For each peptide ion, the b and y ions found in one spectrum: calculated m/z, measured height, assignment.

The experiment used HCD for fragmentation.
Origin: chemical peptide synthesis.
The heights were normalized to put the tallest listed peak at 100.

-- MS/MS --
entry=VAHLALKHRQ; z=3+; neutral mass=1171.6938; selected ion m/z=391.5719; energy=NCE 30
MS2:
mass=147.08; h=32; ann=y1
mass=171.11; h=17; ann=b2
mass=220.62; h=35; ann=y3 2+
mass=284.67; h=11; ann=y4 2+
mass=303.18; h=28; ann=y2
mass=308.17; h=23; ann=b3
mass=341.21; h=13; ann=y5 2+
mass=376.73; h=30; ann=y6 2+
mass=421.26; h=7; ann=b4
mass=433.27; h=63; ann=y7 2+
mass=440.24; h=100; ann=y3
mass=492.29; h=14; ann=b5
mass=501.80; h=81; ann=y8 2+
mass=537.32; h=72; ann=y9 2+
mass=568.33; h=37; ann=y4
mass=681.42; h=22; ann=y5
mass=752.45; h=73; ann=y6
mass=865.54; h=40; ann=y7

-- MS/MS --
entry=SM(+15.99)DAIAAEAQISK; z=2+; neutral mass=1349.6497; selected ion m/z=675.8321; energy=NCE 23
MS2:
mass=147.11; h=4; ann=y1
mass=234.14; h=13; ann=y2
mass=235.07; h=22; ann=b2
mass=347.23; h=6; ann=y3
mass=350.10; h=21; ann=b3
mass=421.14; h=55; ann=b4
mass=475.29; h=5; ann=y4
mass=534.22; h=32; ann=b5
mass=546.32; h=10; ann=y5
mass=605.26; h=12; ann=b6
mass=632.32; h=3; ann=y12 2+
mass=675.37; h=94; ann=y6
mass=746.40; h=36; ann=y7
mass=805.34; h=4; ann=b8
mass=817.44; h=100; ann=y8
mass=876.38; h=2; ann=b9
mass=930.53; h=37; ann=y9
mass=1001.56; h=10; ann=y10
mass=1004.44; h=3; ann=b10
mass=1116.59; h=30; ann=y11

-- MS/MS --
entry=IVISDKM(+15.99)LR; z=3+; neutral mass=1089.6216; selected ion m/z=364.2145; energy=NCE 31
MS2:
mass=175.12; h=24; ann=y1
mass=213.16; h=33; ann=b2
mass=282.17; h=13; ann=y4 2+
mass=288.20; h=12; ann=y2
mass=339.68; h=15; ann=y5 2+
mass=383.20; h=89; ann=y6 2+
mass=435.24; h=17; ann=y3
mass=439.74; h=55; ann=y7 2+
mass=489.28; h=15; ann=y8 2+
mass=563.33; h=26; ann=y4
mass=678.36; h=26; ann=y5
mass=765.39; h=100; ann=y6
mass=878.48; h=4; ann=y7

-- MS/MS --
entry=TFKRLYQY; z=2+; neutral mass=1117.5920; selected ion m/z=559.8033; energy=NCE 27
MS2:
mass=182.08; h=80; ann=y1
mass=249.12; h=58; ann=b2
mass=310.14; h=37; ann=y2
mass=377.22; h=1; ann=b3
mass=405.24; h=14; ann=b6 2+
mass=435.75; h=53; ann=y6 2+
mass=469.27; h=100; ann=b7 2+
mass=473.20; h=9; ann=y3
mass=509.28; h=52; ann=y7 2+
mass=533.32; h=21; ann=b4
mass=586.29; h=2; ann=y4
mass=646.40; h=22; ann=b5
mass=742.39; h=30; ann=y5
mass=809.47; h=59; ann=b6
mass=870.48; h=93; ann=y6
mass=937.53; h=25; ann=b7
mass=1017.55; h=6; ann=y7

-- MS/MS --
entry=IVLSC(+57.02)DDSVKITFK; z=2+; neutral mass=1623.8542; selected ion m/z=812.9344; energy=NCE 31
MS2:
mass=147.11; h=51; ann=y1
mass=213.16; h=100; ann=b2
mass=294.18; h=25; ann=y2
mass=326.24; h=10; ann=b3
mass=395.23; h=27; ann=y3
mass=508.31; h=8; ann=y4
mass=606.80; h=25; ann=y10 2+
mass=650.32; h=53; ann=y11 2+
mass=666.35; h=25; ann=b12 2+
mass=706.86; h=83; ann=y12 2+
mass=756.39; h=33; ann=y13 2+
mass=937.54; h=13; ann=y8
mass=1052.56; h=24; ann=y9
mass=1212.59; h=32; ann=y10
mass=1299.62; h=64; ann=y11
mass=1412.71; h=36; ann=y12

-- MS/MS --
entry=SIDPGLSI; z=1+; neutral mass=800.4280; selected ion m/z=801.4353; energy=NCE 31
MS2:
mass=201.12; h=11; ann=b2
mass=219.13; h=10; ann=y2
mass=316.15; h=13; ann=b3
mass=332.22; h=5; ann=y3
mass=470.22; h=24; ann=b5
mass=486.29; h=100; ann=y5
mass=583.31; h=30; ann=b6
mass=601.32; h=10; ann=y6
mass=670.34; h=11; ann=b7

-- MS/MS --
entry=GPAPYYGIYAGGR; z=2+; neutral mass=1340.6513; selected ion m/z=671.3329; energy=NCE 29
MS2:
mass=155.08; h=35; ann=b2
mass=175.12; h=1; ann=y1
mass=226.12; h=24; ann=b3
mass=289.16; h=5; ann=y3
mass=323.17; h=3; ann=b4
mass=360.20; h=6; ann=y4
mass=486.23; h=4; ann=b5
mass=523.26; h=18; ann=y5
mass=558.78; h=100; ann=y10 2+
mass=594.30; h=10; ann=y11 2+
mass=636.35; h=6; ann=y6
mass=642.82; h=2; ann=y12 2+
mass=649.30; h=5; ann=b6
mass=693.37; h=37; ann=y7
mass=856.43; h=36; ann=y8
mass=1019.49; h=15; ann=y9
mass=1116.55; h=41; ann=y10
mass=1187.58; h=11; ann=y11

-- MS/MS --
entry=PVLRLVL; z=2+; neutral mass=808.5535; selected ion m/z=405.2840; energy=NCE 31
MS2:
mass=132.10; h=10; ann=y1
mass=197.13; h=11; ann=b2
mass=233.66; h=18; ann=b4 2+
mass=290.20; h=14; ann=b5 2+
mass=339.74; h=6; ann=b6 2+
mass=466.31; h=9; ann=b4
mass=500.36; h=17; ann=y4
mass=579.40; h=14; ann=b5
mass=613.44; h=100; ann=y5
mass=678.47; h=5; ann=b6
mass=712.51; h=87; ann=y6

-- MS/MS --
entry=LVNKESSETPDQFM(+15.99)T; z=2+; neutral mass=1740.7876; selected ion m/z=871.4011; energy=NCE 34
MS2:
mass=120.07; h=2; ann=y1
mass=213.16; h=50; ann=b2
mass=267.10; h=100; ann=y2
mass=327.20; h=26; ann=b3
mass=414.17; h=34; ann=y3
mass=455.30; h=17; ann=b4
mass=494.75; h=2; ann=b9 2+
mass=542.23; h=6; ann=y4
mass=584.34; h=46; ann=b5
mass=600.79; h=4; ann=b11 2+
mass=664.82; h=3; ann=b12 2+
mass=671.37; h=26; ann=b6
mass=708.30; h=2; ann=y12 2+
mass=738.35; h=6; ann=b13 2+
mass=754.31; h=62; ann=y6
mass=855.36; h=12; ann=y7
mass=887.45; h=18; ann=b8
mass=988.49; h=42; ann=b9
mass=1200.57; h=16; ann=b11
mass=1328.63; h=15; ann=b12
mass=1475.70; h=3; ann=b13

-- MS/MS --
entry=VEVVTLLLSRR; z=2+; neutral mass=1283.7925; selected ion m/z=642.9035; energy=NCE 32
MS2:
mass=175.12; h=60; ann=y1
mass=229.12; h=100; ann=b2
mass=322.71; h=3; ann=y5 2+
mass=328.19; h=65; ann=b3
mass=331.22; h=4; ann=y2
mass=379.26; h=5; ann=y6 2+
mass=418.25; h=10; ann=y3
mass=427.26; h=8; ann=b4
mass=429.78; h=9; ann=y7 2+
mass=479.31; h=18; ann=y8 2+
mass=528.30; h=10; ann=b5
mass=528.85; h=95; ann=y9 2+
mass=531.34; h=15; ann=y4
mass=593.37; h=18; ann=y10 2+
mass=641.39; h=8; ann=b6
mass=644.42; h=18; ann=y5
mass=754.47; h=4; ann=b7
mass=757.50; h=12; ann=y6
mass=858.55; h=29; ann=y7
mass=957.62; h=14; ann=y8
mass=1056.69; h=6; ann=y9
mass=1110.69; h=25; ann=b10
mass=1185.73; h=2; ann=y10

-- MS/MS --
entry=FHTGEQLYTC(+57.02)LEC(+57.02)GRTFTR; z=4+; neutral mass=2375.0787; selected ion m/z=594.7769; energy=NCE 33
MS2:
mass=175.12; h=12; ann=y1
mass=285.13; h=15; ann=b2
mass=350.66; h=3; ann=b6 2+
mass=386.18; h=5; ann=b3
mass=449.22; h=9; ann=y7 2+
mass=513.74; h=17; ann=y8 2+
mass=539.25; h=3; ann=b9 2+
mass=570.28; h=31; ann=y9 2+
mass=572.25; h=9; ann=b5
mass=650.30; h=50; ann=y10 2+
mass=700.30; h=33; ann=b6
mass=700.82; h=100; ann=y11 2+
mass=782.36; h=63; ann=y12 2+
mass=813.39; h=24; ann=b7
mass=820.35; h=3; ann=b13 2+
mass=838.90; h=6; ann=y13 2+
mass=976.45; h=4; ann=b8